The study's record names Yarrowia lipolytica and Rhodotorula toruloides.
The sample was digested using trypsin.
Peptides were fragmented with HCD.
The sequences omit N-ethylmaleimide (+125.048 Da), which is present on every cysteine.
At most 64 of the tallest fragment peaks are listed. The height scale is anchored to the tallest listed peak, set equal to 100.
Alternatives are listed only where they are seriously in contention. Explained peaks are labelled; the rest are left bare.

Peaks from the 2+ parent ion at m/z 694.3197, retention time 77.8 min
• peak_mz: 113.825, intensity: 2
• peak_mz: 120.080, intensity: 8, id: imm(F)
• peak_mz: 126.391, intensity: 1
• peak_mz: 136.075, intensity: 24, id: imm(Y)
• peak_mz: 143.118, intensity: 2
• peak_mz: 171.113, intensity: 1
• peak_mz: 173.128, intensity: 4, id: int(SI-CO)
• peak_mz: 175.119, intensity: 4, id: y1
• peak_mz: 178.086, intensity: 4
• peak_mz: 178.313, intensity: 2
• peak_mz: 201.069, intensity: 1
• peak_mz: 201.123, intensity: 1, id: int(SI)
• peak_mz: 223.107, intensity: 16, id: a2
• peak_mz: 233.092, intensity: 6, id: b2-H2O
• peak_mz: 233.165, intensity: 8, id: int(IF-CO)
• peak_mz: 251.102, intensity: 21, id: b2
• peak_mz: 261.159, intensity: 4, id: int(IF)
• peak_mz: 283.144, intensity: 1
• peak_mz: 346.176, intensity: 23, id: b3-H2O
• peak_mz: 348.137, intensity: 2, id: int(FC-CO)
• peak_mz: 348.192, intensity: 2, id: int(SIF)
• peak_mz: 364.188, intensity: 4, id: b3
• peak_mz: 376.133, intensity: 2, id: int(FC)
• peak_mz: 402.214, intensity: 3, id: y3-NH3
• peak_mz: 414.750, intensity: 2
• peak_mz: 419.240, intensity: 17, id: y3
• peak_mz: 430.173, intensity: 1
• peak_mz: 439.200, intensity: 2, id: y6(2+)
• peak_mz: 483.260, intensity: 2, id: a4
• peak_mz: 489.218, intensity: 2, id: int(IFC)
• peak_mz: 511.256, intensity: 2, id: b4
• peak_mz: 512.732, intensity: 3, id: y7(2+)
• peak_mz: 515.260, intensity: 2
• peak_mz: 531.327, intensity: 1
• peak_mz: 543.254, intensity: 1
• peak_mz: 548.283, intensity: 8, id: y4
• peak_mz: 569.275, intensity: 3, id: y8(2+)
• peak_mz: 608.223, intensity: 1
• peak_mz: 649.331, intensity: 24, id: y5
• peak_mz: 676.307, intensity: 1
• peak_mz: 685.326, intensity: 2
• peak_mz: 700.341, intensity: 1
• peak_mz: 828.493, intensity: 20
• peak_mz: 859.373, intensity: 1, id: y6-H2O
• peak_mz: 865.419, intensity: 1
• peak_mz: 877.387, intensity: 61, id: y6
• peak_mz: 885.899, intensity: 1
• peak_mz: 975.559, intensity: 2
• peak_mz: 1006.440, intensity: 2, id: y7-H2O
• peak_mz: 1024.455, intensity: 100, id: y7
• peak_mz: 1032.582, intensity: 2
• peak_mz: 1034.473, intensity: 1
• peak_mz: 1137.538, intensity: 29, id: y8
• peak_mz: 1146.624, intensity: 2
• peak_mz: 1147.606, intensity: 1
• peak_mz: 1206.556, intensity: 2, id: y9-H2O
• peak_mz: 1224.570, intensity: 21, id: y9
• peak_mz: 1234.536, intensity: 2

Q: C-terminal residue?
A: R, that is, arginine.

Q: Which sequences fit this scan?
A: YSIFCTEPFR - very high

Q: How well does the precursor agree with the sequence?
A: With a calculated m/z of 694.3212, the error comes to -2.1 ppm.